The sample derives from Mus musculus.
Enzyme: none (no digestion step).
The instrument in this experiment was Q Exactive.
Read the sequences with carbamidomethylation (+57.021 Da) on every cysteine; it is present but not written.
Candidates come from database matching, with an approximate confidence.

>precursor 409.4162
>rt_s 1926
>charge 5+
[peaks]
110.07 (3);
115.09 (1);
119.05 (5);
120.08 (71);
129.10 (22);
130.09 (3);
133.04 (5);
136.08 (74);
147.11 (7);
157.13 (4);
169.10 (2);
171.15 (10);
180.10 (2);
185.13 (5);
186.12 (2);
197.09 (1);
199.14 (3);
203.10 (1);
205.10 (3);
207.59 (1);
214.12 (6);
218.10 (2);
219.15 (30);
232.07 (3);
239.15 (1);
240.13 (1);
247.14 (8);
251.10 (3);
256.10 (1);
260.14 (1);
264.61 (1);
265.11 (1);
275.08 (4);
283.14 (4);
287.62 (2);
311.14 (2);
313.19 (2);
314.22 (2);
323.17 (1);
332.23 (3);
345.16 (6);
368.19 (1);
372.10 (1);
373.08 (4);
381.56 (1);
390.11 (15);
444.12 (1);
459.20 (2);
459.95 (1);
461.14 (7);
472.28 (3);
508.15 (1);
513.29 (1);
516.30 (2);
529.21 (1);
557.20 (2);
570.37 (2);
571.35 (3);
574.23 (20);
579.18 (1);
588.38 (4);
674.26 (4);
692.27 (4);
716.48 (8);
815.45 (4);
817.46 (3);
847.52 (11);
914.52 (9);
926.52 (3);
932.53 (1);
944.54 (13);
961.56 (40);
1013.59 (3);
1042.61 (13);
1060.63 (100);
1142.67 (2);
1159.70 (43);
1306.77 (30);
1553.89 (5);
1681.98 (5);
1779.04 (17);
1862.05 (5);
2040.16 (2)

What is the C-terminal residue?
K, lysine.

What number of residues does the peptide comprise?
It has 17 residues.

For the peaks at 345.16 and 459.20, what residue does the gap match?
That is a gap of 114.04, so it matches asparagine (N) (residue mass 114.04).

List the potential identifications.
IACNDYFVVNMKQKGKK
ID confidence: very strong
Other contenders: -

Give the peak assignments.
147.11 is y1; 332.23 is y3; 588.38 is y5; 716.48 is y6; 847.52 is y7; 961.56 is y8; 1060.63 is y9; 1159.70 is y10; 1306.77 is y11; 185.13 is b2; 345.16 is b3; 459.20 is b4; 574.23 is b5; 129.10 is y1-H2O; 130.09 is y1-NH3; 314.22 is y3-H2O; 571.35 is y5-NH3; 944.54 is y8-NH3; 1142.67 is y10-NH3; 557.20 is b5-NH3; 157.13 is a2; 171.15 is internal VV-CO; 186.12 is internal KG; 199.14 is internal VV; 214.12 is internal VN; 219.15 is internal FV-CO; 232.07 is internal AC; 247.14 is internal FV; 260.14 is internal MK; 275.08 is internal CN; 283.14 is internal YF-CO; 311.14 is internal YF; 313.19 is internal VVN; 390.11 is internal CND; 461.14 is internal ACND; 120.08 is immonium F; 133.04 is immonium C(cam); 136.08 is immonium Y

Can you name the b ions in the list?
b2, b3, b4 and b5.